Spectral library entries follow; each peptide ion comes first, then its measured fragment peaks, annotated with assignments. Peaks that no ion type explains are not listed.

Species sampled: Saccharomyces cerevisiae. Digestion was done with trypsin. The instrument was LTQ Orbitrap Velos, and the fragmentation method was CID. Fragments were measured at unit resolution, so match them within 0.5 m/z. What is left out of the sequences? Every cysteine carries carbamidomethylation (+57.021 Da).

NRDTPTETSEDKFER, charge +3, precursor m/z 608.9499
{386.12, 27.6} b3
{407.58, 11.4} b7++
{451.19, 75.2} y3
{452.22, 18.8} y3 13C
{455.74, 47.1} y7++
{487.20, 58.4} b4
{488.24, 23.0} b4 13C
{506.30, 99.8} y8++
{579.29, 66.8} y4
{580.24, 22.1} y4 13C
{685.30, 40.1} b6
{686.29, 17.0} b6 13C
{694.33, 72.4} y5
{695.31, 24.3} y5 13C
{720.24, 21.1} y12++
{761.49, 12.8} b13++
{777.98, 15.7} y13++
{814.35, 100.0} b7
{815.34, 33.8} b7 13C
{823.34, 62.9} y6
{824.41, 23.9} y6 13C
{825.75, 23.1} b14++
{897.37, 13.0} b8-H2O
{910.36, 58.1} y7
{911.36, 29.6} y7 13C
{915.45, 19.4} b8
{1002.45, 13.0} b9
{1011.42, 34.3} y8
{1012.53, 18.4} y8 13C
{1246.54, 12.2} b11
Chance of being right: 0.99

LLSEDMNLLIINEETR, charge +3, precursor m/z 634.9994
{199.20, 6.8} a2
{227.28, 5.5} b2
{276.26, 3.8} y2
{381.20, 11.9} y6++
{405.28, 10.3} y3
{437.70, 9.6} y7++
{458.86, 9.6} b8++
{494.40, 8.9} y8++
{515.36, 32.7} b9++
{534.28, 21.7} y4
{563.01, 9.7} b10-H2O++
{571.86, 47.7} b10++
{648.37, 100.0} y5
{649.28, 10.8} y5 13C
{744.46, 27.0} y6-NH3
{750.05, 11.4} b13++
{761.46, 94.7} y6
{762.55, 9.1} y6 13C
{803.33, 16.1} b7
{804.41, 4.1} b7 13C
{838.87, 19.4} y14++
{857.53, 17.3} y7-NH3
{858.51, 4.2} y7-NH3 13C
{865.22, 8.4} b15++
{874.53, 54.6} y7
{875.49, 10.5} y7 13C
{898.49, 13.8} b8-H2O
{916.52, 49.2} b8
{917.52, 5.3} b8 13C
{987.63, 7.0} y8
{1012.57, 16.1} b9-NH3
{1029.56, 56.2} b9
{1030.65, 9.4} b9 13C
{1124.60, 8.3} b10-H2O
{1125.74, 7.3} b10-H2O 13C
{1142.65, 37.1} b10
{1143.66, 12.6} b10 13C
{1255.68, 4.7} b11
Chance of being right: 0.99

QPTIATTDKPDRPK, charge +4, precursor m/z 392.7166
{209.01, 19.0} b2-NH3
{353.24, 49.9} y9+++
{400.27, 4.6} y3
{414.55, 18.1} b8++ or y11+++
{422.22, 39.4} b4-H2O
{440.18, 8.3} b4
{442.34, 18.4} b12+++ or y12-H2O+++
{448.29, 70.1} y12+++
{478.85, 88.3} y8++ or b9++
{493.27, 18.7} b5-H2O
{529.38, 100.0} y9++
{555.97, 28.8} y10-H2O++
{564.91, 61.2} y10++
Chance of being right: 0.99

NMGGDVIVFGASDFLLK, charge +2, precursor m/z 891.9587
{458.17, 5.5} b5-NH3
{475.13, 6.8} b5
{520.31, 4.3} y4
{546.23, 3.2} a6
{556.25, 3.7} b6-H2O
{557.24, 14.6} b6-NH3
{558.25, 4.4} b6-NH3 13C
{574.20, 14.1} b6
{575.32, 3.5} b6 13C
{635.32, 9.2} y5
{659.36, 3.3} a7
{670.22, 35.1} b7-NH3
{671.29, 7.7} b7-NH3 13C
{687.30, 16.7} b7
{688.32, 7.1} b7 13C
{722.45, 21.7} y6
{723.35, 7.9} y6 13C
{769.35, 22.9} b8-NH3 or y15++
{776.40, 3.2} y7-NH3
{786.32, 12.9} b8
{787.42, 7.7} b8 13C
{793.43, 19.8} y7
{794.44, 7.4} y7 13C
{850.45, 97.1} y8
{851.48, 32.3} y8 13C
{915.49, 4.0} b9-H2O
{916.44, 13.7} b9-NH3
{917.40, 5.5} b9-NH3 13C
{933.29, 11.2} b9
{990.59, 3.9} b10
{997.50, 100.0} y9
{998.51, 53.0} y9 13C
{1044.46, 3.9} b11-NH3
{1061.62, 4.0} b11
{1096.60, 93.9} y10
{1097.57, 55.9} y10 13C
{1209.68, 56.9} y11
{1210.66, 34.0} y11 13C
{1308.70, 10.4} y12
{1309.85, 8.4} y12 13C
{1523.78, 4.4} b15
{1524.70, 3.3} b15 13C
{1537.83, 6.0} y15
{1636.91, 8.0} b16
{1637.85, 6.3} b16 13C
Chance of being right: 0.99